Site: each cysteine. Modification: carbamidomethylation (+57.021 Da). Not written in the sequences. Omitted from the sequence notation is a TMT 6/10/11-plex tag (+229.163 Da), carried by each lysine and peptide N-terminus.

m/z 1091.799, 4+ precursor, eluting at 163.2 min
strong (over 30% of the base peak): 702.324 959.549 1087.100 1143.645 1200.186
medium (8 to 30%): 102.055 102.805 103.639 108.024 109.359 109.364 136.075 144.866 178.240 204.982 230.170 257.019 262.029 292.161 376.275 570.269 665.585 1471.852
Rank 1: NENDPNCTYEGDNNVLLQQTSGYLLGLLELRLQGGAR
Estimated confidence: 0.60
Fragment annotation:
702.324  b4
1200.186  y22^2
1143.645  y21^2
1087.100  y20^2
570.269  b3-NH3
136.075  immonium Y
230.170  tag ion
102.055  immonium E

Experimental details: Sample organism: Felis catus. The protease here was trypsin. Acquired on Orbitrap Fusion Lumos.